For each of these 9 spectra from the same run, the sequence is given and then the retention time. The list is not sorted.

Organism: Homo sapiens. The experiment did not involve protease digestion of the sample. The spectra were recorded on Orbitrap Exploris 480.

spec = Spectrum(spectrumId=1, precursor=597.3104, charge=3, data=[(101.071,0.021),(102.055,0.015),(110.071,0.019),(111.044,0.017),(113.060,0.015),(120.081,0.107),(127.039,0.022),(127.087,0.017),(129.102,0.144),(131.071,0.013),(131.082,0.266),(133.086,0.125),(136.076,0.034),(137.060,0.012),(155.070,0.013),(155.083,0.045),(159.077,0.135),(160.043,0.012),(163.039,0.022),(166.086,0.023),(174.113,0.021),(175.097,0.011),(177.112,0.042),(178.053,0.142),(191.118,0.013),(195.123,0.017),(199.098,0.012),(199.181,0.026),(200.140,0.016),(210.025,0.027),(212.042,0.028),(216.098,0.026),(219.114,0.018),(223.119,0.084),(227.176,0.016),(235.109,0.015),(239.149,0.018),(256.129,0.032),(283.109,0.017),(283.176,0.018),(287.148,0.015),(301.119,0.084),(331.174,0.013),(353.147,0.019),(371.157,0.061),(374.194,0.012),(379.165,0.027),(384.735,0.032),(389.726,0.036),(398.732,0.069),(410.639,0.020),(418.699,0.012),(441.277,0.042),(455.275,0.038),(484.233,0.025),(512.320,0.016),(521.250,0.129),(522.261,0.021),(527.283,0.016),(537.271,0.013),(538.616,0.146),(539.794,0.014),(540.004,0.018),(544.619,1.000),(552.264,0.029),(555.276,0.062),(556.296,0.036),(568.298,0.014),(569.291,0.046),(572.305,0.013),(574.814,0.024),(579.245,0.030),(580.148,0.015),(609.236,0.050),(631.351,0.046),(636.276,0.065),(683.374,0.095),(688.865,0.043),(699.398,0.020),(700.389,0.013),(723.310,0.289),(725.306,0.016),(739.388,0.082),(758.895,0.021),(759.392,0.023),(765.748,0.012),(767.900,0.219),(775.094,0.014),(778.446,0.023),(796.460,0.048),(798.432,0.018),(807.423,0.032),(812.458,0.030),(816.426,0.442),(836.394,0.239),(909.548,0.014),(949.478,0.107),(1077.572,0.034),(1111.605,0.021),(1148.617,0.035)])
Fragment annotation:
mz,ion
521.250,y4
636.276,y5 +D
723.310,y6 +S
836.394,y7 +L
418.699,y7(2+)
949.478,y8 +I
1077.572,y9 +K
1148.617,y10 +A
574.814,y10(2+)
631.351,y11(2+) +L
688.865,y12(2+) +D
739.388,y13(2+) +T
767.900,y14(2+) +G
816.426,y15(2+) +P
544.619,y15(3+)
568.298,y16(3+) +A
159.077,b2 +SA
256.129,b3 +P
216.098,y2-18
758.895,y14-18(2+)
759.392,y14-17(2+)
807.423,y15-18(2+)
131.082,a2
371.157,internal-PGTD
555.276,internal-PGTDLA
101.071,Imm-Q
Top candidate: SAPGTDLAKILSDMRSQ (confident, 99%)
tR = 80.2 min

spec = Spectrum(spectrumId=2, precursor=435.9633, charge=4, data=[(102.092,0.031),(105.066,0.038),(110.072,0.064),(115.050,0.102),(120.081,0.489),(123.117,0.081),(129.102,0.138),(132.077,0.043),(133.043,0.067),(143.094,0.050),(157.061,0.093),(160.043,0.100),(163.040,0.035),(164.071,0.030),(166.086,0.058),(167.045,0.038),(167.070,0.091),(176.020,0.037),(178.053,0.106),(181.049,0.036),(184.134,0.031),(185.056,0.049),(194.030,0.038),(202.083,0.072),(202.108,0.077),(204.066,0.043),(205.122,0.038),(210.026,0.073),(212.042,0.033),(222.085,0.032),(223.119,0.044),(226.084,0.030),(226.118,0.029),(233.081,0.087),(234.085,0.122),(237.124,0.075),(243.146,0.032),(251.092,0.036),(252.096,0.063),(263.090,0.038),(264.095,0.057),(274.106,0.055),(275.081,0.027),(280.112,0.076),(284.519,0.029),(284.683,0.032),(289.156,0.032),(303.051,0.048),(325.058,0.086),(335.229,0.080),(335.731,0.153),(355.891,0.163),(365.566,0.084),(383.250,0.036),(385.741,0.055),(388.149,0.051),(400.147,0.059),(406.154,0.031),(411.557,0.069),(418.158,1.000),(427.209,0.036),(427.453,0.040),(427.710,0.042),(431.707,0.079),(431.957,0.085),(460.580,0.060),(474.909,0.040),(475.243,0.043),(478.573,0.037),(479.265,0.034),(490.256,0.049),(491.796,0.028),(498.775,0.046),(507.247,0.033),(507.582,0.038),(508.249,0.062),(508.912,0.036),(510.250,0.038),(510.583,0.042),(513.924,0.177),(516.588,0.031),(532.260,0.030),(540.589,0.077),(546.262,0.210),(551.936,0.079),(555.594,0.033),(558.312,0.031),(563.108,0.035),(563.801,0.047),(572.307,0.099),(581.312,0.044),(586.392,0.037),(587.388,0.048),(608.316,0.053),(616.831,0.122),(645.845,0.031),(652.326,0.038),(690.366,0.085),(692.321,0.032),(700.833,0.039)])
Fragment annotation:
mz,ion
237.124,y2 +FA
479.265,y4 +NK
581.312,y9(2+)
616.831,y10(2+) +A
411.557,y10(3+)
690.366,y11(2+) +F
460.580,y11(3+)
513.924,y12(3+) +C(+57.02)
551.936,y13(3+) +N
202.083,b2 +SN
572.307,y9-18(2+)
608.316,y10-17(2+)
185.056,b2-17
431.707,prec-17(4+)
110.072,Imm-H
120.081,Imm-F
133.043,Imm-C(cam)
431.957,prec-17(4+)+i
Top candidate: SNC(+57.02)FAIRHFENKFA (confident, 99%)
tR = 47.0 min

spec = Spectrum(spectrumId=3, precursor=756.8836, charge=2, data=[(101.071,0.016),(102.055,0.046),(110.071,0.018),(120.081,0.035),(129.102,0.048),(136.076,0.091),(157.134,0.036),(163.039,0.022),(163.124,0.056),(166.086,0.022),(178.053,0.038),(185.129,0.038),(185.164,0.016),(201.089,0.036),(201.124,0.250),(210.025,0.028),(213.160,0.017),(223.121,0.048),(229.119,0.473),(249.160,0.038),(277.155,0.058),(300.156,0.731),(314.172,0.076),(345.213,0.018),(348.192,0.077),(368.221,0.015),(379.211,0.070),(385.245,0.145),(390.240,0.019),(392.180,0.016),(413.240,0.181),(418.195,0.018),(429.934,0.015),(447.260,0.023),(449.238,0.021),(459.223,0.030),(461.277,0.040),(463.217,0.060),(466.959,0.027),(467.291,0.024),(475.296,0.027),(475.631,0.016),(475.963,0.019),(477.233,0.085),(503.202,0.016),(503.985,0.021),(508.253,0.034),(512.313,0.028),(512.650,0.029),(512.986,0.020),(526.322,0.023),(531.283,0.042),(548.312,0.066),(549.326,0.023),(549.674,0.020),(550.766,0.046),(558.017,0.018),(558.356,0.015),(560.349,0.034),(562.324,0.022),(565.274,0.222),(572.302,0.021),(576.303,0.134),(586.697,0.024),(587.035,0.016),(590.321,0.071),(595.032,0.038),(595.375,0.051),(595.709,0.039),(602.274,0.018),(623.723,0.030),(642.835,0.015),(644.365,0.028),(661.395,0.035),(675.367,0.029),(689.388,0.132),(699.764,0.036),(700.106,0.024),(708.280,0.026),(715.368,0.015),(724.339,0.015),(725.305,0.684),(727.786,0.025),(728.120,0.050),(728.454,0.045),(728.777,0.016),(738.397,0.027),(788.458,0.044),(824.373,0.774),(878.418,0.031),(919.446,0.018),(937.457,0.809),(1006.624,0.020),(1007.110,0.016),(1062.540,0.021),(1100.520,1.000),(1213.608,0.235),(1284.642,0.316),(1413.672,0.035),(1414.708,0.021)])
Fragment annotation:
mz,ion
166.086,y1 +F
379.211,y3 +RG
508.253,y4 +E
565.274,y5 +G
725.305,y6 +C(+57.02)
824.373,y7 +V
937.457,y8 +L
1100.520,y9 +Y
550.766,y9(2+)
1213.608,y10 +L
1284.642,y11 +A
229.119,b2 +VE
300.156,b3 +A
413.240,b4 +L
576.303,b5 +Y
689.388,b6 +L
788.458,b7 +V
708.280,y6-17
919.446,y8-18
201.124,a2
385.245,a4
548.312,a5
661.395,a6
157.134,internal-AL-28
185.129,internal-AL
185.164,internal-LV-28
201.089,internal-EA
213.160,internal-LV
249.160,internal-LY-28
277.155,internal-LY
314.172,internal-EAL
348.192,internal-ALY
390.240,internal-LYL
461.277,internal-ALYL
477.233,internal-EALY
503.202,internal-C(+57.02)GER
102.055,Imm-E
120.081,Imm-F
136.076,Imm-Y
Top candidate: VEALYLVC(+57.02)GERGF (confident, 99%)
tR = 75.4 min

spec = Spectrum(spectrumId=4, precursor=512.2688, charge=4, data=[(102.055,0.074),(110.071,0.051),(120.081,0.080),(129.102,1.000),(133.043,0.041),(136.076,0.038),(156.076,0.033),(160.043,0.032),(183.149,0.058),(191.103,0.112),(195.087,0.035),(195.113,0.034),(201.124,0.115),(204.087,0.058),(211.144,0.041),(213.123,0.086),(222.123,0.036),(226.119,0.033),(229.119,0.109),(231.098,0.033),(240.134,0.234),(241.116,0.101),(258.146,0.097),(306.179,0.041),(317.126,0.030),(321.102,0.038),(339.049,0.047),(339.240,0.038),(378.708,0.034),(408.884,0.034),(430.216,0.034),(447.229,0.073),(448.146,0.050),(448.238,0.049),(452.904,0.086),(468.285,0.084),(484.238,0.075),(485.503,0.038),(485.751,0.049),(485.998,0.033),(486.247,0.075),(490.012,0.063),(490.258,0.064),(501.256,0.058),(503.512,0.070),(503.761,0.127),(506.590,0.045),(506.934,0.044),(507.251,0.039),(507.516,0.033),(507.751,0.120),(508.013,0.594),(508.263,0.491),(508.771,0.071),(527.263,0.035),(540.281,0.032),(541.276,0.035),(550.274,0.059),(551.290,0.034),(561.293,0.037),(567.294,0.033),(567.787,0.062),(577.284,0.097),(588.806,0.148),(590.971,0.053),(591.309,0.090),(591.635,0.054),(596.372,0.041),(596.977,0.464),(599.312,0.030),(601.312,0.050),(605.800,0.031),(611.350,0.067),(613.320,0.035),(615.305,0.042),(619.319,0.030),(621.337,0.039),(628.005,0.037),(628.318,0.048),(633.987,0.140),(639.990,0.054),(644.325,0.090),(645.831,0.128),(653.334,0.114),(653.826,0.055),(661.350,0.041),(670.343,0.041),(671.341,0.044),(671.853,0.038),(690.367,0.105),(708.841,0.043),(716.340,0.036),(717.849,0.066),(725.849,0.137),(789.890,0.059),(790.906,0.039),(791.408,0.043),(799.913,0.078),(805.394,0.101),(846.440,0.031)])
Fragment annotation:
mz,ion
191.103,y2 +TA
448.238,y4 +KE
577.284,y5 +E
690.367,y6 +I
805.394,y7 +D
567.787,y10(2+) +SNK
645.831,y12(2+) +GV
725.849,y13(2+) +C(+57.02)
484.238,y13(3+)
789.890,y14(2+) +K
846.440,y15(2+) +L
596.977,y16(3+) +P
639.990,y17(3+) +E
258.146,b2 +KE
468.285,b4 +PL
596.372,b5 +K
378.708,b6(2+) +C(+57.02)
621.337,b11(2+)
452.904,b12(3+) +D
799.913,b14(2+) +IE
619.319,b16(3+) +KE
240.134,b2-18
241.116,b2-17
670.343,b12-17(2+)
790.906,b14-18(2+)
791.408,b14-17(2+)
508.013,prec-17(4+)
317.126,internal-C(+57.02)GV
339.240,internal-PLK
102.055,Imm-E
133.043,Imm-C(cam)
508.263,prec-17(4+)+i
Top candidate: KEPLKC(+57.02)GVSNKDIEKETA (confident, 99%)
tR = 17.0 min

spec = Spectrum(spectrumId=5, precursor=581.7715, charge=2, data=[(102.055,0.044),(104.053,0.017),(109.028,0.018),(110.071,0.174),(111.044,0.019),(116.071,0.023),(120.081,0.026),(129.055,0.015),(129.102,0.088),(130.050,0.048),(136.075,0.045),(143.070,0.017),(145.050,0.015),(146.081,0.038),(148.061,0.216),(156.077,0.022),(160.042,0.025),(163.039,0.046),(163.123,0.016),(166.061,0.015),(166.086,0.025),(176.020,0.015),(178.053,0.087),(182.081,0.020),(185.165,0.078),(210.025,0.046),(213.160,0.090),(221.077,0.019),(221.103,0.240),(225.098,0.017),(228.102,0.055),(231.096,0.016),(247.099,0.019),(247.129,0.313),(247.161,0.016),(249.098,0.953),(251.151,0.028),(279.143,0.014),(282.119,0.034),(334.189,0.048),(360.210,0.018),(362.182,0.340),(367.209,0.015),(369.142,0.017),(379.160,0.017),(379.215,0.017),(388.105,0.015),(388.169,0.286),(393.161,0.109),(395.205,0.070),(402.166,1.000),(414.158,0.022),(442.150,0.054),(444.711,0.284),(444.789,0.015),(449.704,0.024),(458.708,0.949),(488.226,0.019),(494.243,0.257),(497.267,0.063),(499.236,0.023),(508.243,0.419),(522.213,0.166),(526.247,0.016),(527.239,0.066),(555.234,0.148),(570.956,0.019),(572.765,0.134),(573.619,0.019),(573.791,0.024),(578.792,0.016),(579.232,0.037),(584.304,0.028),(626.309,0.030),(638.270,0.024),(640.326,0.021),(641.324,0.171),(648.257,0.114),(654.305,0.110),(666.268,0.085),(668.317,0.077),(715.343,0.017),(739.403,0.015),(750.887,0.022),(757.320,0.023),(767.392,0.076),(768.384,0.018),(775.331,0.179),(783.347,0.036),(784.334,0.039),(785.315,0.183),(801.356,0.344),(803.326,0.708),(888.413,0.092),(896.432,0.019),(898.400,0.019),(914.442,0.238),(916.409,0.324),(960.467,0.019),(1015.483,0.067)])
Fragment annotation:
mz,ion
148.061,y1 +E
247.129,y2 +V
360.210,y3 +L
497.267,y4 +H
584.304,y5 +S
641.324,y6 +G
801.356,y7 +C(+57.02)
914.442,y8 +L
249.098,b2 +(-17.03)-QH
362.182,b3 +L
522.213,b4 +C(+57.02)
579.232,b5 +G
666.268,b6 +S
803.326,b7 +H
402.166,b7(2+)
916.409,b8 +L
458.708,b8(2+)
1015.483,b9 +V
508.243,b9(2+)
130.050,y1-18
783.347,y7-18
896.432,y8-18
648.257,b6-18
785.315,b7-18
393.161,b7-18(2+)
898.400,b8-18
449.704,b8-18(2+)
499.236,b9-18(2+)
221.103,a2
334.189,a3
638.270,a6
775.331,a7
888.413,a8
572.765,prec-18(2+)
185.165,internal-LV-28
213.160,internal-LV
225.098,internal-SH
251.151,internal-HL
282.119,internal-GSH
395.205,internal-GSHL
442.150,internal-C(+57.02)GSH
102.055,Imm-E
110.071,Imm-H
Top candidate: (-17.03)-QHLC(+57.02)GSHLVE (confident, 99%)
tR = 34.4 min

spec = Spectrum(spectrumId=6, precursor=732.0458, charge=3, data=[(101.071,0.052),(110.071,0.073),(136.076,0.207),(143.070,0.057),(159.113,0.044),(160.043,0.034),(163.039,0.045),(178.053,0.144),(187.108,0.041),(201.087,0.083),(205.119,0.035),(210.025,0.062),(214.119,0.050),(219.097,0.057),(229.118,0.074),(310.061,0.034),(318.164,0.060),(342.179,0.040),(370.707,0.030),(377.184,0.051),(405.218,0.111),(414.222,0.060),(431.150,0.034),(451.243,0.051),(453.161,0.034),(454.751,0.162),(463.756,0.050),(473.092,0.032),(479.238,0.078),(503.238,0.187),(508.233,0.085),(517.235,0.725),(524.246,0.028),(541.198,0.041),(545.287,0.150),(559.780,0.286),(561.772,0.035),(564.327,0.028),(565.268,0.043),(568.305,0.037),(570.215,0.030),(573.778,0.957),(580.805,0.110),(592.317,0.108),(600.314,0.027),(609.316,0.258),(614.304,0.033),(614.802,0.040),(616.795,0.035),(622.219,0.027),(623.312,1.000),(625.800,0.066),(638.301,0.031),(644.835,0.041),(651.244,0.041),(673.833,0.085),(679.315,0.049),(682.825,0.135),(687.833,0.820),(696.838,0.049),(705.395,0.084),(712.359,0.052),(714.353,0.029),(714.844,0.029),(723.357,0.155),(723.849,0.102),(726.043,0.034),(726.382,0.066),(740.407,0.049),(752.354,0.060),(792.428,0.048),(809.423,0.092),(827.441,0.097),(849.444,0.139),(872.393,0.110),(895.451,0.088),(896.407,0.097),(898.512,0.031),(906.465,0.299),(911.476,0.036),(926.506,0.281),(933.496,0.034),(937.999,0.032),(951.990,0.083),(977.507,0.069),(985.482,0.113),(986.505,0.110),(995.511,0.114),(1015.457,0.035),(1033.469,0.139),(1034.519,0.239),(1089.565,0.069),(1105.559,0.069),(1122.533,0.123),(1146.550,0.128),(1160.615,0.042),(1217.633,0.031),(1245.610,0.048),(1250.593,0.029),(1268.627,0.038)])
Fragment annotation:
mz,ion
205.119,y2 +VS
705.395,y7
792.428,y8 +S
849.444,y9 +G
906.465,y10 +G
977.507,y11 +A
1034.519,y12 +G
1105.559,y13 +A
1268.627,y14 +Y
740.407,b8
370.707,b8(2+)
827.441,b9 +S
414.222,b9(2+)
926.506,b10 +V
463.756,b10(2+)
1089.565,b11 +Y
545.287,b11(2+)
1160.615,b12 +A
580.805,b12(2+)
1217.633,b13 +G
609.316,b13(2+)
644.835,b14(2+) +A
895.451,b20(2+)
951.990,b21(2+) +I
995.511,b22(2+) +S
187.108,y2-18
1250.593,y14-18
625.800,y14-18(2+)
809.423,b9-18
405.218,b9-18(2+)
454.751,b10-18(2+)
600.314,b13-18(2+)
986.505,b22-18(2+)
898.512,a10
726.043,prec-18(3+)
726.382,prec-17(3+)
136.076,Imm-Y
Top candidate: ARPVSSAASVYAGAGGSGSRISVS (confident, 99%)
Probably mixed in: VNQHLC(+57.02)GSHLVEA (2+, m/z 732.36): b2 214.119, y2 219.097, y3 318.164, b3 342.179, b4 479.238, y5 568.305, b5 592.317, y7 712.359, b6 752.354, y8 872.393, b8 896.407, y9 985.482, b9 1033.469, y10 1122.533, b10 1146.550, b11 1245.610
tR = 37.2 min

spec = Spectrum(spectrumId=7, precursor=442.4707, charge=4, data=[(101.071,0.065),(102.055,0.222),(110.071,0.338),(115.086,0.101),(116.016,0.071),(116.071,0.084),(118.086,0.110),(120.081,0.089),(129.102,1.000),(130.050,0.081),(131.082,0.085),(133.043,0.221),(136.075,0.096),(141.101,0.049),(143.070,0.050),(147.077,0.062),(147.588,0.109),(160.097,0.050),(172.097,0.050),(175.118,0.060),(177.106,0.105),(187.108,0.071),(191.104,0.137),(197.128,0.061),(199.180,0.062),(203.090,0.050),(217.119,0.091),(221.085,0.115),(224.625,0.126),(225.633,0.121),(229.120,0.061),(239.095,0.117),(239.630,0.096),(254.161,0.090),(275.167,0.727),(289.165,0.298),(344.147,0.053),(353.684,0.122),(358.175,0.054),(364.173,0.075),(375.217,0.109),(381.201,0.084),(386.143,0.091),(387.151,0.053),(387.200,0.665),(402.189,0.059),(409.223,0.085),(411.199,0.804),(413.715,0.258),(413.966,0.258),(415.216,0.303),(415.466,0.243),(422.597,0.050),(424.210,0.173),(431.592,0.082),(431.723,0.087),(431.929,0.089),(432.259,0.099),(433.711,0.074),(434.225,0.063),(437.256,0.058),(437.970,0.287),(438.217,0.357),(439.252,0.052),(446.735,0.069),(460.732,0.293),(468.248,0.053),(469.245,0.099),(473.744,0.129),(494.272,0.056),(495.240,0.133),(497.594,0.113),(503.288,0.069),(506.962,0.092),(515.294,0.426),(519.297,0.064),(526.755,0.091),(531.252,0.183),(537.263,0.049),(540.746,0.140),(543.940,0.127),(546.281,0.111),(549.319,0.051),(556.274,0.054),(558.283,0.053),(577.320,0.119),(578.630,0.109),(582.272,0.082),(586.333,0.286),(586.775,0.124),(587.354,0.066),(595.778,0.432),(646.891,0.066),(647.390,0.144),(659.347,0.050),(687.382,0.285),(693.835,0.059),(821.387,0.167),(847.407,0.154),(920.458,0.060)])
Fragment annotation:
mz,ion
387.200,y3 +PRD
515.294,y4 +K
586.333,y5 +A
687.382,y6 +T
847.407,y7 +C(+57.02)
424.210,y7(2+)
473.744,y8(2+) +V
531.252,y9(2+) +D
595.778,y10(2+) +E
693.835,y12(2+) +PV
543.940,y14(3+) +RS
147.588,b2(2+) +HR
381.201,b3 +S
191.104,b3(2+)
239.630,b4(2+) +P
577.320,b5 +V
289.165,b5(2+)
353.684,b6(2+) +E
821.387,b7 +D
411.199,b7(2+)
920.458,b8 +V
460.732,b8(2+)
540.746,b9(2+) +C(+57.02)
586.775,y10-18(2+)
364.173,b3-17
402.189,b7-18(2+)
582.272,b10-18(2+)
437.970,prec-18(4+)
438.217,prec-17(4+)
197.128,internal-PV
229.120,internal-VE
254.161,internal-PR
344.147,internal-VED
102.055,Imm-E
110.071,Imm-H
133.043,Imm-C(cam)
Top candidate: HRSPVEDVC(+57.02)TAKPRD (confident, 99%)
tR = 15.0 min

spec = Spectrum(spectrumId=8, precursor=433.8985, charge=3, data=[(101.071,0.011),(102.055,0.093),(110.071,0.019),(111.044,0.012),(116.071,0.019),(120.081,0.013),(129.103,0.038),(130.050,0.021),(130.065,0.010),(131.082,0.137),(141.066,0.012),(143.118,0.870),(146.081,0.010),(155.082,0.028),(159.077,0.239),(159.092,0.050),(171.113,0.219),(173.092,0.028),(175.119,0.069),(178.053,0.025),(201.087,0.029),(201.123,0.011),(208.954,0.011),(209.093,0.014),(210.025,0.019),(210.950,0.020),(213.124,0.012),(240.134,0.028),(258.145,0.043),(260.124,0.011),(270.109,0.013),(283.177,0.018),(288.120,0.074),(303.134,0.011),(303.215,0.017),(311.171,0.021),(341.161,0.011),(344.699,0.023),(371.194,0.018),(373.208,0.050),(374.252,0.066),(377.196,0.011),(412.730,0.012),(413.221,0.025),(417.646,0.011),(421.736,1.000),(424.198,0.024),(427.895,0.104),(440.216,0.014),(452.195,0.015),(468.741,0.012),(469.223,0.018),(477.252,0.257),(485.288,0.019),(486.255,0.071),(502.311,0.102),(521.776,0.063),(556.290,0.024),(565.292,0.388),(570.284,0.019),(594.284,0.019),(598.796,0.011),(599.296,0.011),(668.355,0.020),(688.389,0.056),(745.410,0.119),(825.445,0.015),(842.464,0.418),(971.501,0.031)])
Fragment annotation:
mz,ion
175.119,y1 +R
303.215,y2 +K
374.252,y3 +A
502.311,y4 +Q
688.389,y5 +W
344.699,y5(2+)
745.410,y6 +G
373.208,y6(2+)
842.464,y7 +P
421.736,y7(2+)
971.501,y8 +E
486.255,y8(2+)
521.776,y9(2+) +A
565.292,y10(2+) +S
377.196,y10(3+)
171.113,b2 +GL
258.145,b3 +S
485.288,y4-17
825.445,y7-17
413.221,y7-17(2+)
477.252,y8-18(2+)
556.290,y10-18(2+)
240.134,b3-18
311.171,b4-18
440.216,b5-18
594.284,b7-18
143.118,a2
427.895,prec-18(3+)
131.082,internal-SA-28
141.066,internal-SA-18
155.082,internal-PG
159.077,internal-SA
173.092,internal-AE-28
201.087,internal-AE
201.123,internal-LS
270.109,internal-SAE-18
288.120,internal-SAE
341.161,internal-PGW
469.223,internal-PGWQ
668.355,internal-PGWQAK
101.071,Imm-Q
102.055,Imm-E
159.092,Imm-W
Top candidate: GLSAEPGWQAKR (confident, 99%)
tR = 26.7 min

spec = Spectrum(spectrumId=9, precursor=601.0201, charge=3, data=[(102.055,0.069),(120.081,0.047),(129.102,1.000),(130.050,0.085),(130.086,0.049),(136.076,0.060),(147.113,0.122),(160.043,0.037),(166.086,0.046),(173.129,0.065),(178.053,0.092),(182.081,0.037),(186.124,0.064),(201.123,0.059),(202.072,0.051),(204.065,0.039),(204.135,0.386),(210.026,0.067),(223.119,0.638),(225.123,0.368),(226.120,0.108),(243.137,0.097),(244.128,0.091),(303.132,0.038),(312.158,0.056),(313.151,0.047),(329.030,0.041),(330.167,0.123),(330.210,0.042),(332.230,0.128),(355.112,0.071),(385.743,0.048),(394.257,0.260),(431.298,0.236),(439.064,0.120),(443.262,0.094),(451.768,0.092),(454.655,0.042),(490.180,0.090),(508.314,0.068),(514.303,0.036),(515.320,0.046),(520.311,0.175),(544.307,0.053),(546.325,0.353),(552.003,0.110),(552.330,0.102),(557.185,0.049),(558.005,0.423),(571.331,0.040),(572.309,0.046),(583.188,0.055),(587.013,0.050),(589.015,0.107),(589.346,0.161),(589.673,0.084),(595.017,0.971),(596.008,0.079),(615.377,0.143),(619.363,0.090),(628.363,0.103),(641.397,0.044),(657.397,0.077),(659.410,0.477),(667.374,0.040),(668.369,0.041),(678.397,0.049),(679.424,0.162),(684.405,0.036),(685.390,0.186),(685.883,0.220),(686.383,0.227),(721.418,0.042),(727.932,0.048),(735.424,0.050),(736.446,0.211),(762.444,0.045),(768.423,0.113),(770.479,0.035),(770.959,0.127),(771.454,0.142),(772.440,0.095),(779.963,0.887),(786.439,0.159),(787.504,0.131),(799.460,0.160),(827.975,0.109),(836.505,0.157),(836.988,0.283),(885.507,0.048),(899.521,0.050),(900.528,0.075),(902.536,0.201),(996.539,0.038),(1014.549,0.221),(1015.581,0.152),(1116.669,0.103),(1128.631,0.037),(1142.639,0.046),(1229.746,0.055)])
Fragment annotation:
mz,ion
147.113,y1 +K
204.135,y2 +G
332.230,y3 +K
431.298,y4 +V
546.325,y5 +D
659.410,y6 +L
330.210,y6(2+)
787.504,y7 +K
394.257,y7(2+)
902.536,y8 +D
451.768,y8(2+)
508.314,y9(2+) +L
1116.669,y10 +T
1229.746,y11 +L
615.377,y11(2+)
679.424,y12(2+) +K
736.446,y13(2+) +N
779.963,y14(2+) +S
520.311,y14(3+)
836.505,y15(2+) +L
558.005,y15(3+)
130.050,b1 +(+42.01)-S
243.137,b2 +L
330.167,b3 +S
572.309,b5 +NK
685.390,b6 +L
786.439,b7 +T
899.521,b8 +L
1014.549,b9 +D
1142.639,b10 +K
628.363,b11(2+) +L
685.883,b12(2+) +D
735.424,b13(2+) +V
799.460,b14(2+) +K
827.975,b15(2+) +G
129.102,y1-18
130.086,y1-17
186.124,y2-18
641.397,y6-18
770.479,y7-17
385.743,y7-17(2+)
885.507,y8-17
443.262,y8-17(2+)
727.932,y13-17(2+)
770.959,y14-18(2+)
771.454,y14-17(2+)
225.123,b2-18
312.158,b3-18
667.374,b6-18
668.369,b6-17
768.423,b7-18
996.539,b9-18
619.363,b11-18(2+)
102.055,a1
544.307,a5
657.397,a6
595.017,prec-18(3+)
173.129,internal-LS-28
201.123,internal-LS
244.128,internal-DK
686.383,b12(2+)+i
Top candidate: (+42.01)-SLSNKLTLDKLDVKGK (confident, 99%)
tR = 51.6 min